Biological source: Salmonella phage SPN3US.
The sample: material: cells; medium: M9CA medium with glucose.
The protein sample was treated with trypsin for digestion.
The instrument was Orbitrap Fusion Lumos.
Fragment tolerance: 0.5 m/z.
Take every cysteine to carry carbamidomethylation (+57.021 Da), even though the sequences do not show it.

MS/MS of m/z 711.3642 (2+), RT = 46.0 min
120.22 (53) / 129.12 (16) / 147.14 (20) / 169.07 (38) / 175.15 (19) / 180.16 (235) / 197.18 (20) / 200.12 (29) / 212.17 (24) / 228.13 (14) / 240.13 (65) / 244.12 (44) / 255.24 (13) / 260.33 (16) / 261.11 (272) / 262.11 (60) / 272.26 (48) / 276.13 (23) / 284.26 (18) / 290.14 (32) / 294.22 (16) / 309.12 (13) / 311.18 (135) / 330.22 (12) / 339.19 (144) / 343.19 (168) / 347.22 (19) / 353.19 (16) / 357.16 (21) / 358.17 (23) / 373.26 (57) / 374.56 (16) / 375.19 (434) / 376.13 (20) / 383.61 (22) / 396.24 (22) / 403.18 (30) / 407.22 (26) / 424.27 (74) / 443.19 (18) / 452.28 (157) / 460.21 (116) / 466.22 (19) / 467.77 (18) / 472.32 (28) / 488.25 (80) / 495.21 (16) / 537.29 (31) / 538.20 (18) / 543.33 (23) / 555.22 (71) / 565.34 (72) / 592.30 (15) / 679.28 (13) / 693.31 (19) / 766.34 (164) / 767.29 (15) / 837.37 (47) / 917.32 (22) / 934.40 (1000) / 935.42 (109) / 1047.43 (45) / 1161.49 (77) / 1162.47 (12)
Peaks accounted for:
934.40  y9
375.19  b3
261.11  b2
343.19  y3
766.34  y7
460.21  a4
935.42  y9 isotope
488.25  b4
1161.49  y11
555.22  y5
272.26  y2
837.37  y8
1047.43  y10
537.29  y5-H2O
358.17  b3-NH3
917.32  y9-NH3
383.61  y7++
357.16  b3-H2O
376.13  b3 isotope
767.29  y7 isotope
1162.47  y11 isotope
Best match: LM(+15.99)NLPAPNPDAPR
Posterior probability: 0.99
PTMs: oxidation on M2 | Chemical formula: C61H100N18O19S | Theoretical neutral mass: 1420.7133 Da | Mass error: +0.4 ppm | Matched intensity: 62% | Backbone bonds with an ion: 8 of 12 | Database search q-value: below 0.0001 | Neutral mass: 1420.714 Da | Order taken from the database: L1-M2, P7-N8, P9-D10, P12-R13